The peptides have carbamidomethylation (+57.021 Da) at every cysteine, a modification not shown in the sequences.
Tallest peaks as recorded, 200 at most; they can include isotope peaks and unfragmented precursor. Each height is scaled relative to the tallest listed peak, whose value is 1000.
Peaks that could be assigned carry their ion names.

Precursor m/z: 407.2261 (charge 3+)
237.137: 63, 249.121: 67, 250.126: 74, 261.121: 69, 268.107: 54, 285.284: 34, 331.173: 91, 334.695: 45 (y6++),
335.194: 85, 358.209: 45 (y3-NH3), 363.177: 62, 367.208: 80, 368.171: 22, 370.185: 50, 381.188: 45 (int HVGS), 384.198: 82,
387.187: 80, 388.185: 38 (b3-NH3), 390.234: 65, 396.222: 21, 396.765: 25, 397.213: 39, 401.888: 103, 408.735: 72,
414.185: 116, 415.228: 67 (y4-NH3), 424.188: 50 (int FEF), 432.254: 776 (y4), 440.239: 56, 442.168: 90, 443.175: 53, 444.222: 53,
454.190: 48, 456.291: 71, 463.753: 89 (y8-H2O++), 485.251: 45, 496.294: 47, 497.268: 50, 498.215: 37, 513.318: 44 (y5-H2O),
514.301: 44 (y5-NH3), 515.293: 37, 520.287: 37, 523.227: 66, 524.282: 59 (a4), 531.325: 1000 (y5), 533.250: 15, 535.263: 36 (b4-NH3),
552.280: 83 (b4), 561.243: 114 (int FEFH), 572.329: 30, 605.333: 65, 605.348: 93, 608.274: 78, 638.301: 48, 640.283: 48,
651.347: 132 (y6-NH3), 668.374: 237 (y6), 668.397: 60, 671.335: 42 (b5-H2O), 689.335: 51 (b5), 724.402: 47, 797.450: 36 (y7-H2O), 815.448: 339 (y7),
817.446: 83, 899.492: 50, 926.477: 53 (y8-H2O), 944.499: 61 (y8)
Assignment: KFEFHVGSIR
P(correct): 99%
Molecular formula: C57H86N16O14; Cleavages seen: 5 of 9; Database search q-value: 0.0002; Protein: Membrane associated serine protease, rhomboid family (SAMN05444388_11432, A0A1M6XYG3)

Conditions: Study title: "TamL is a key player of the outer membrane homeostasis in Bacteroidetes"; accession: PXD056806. Biological source: Flavobacterium johnsoniae. Protein cleavage by trypsin. The peptides were measured on timsTOF Pro.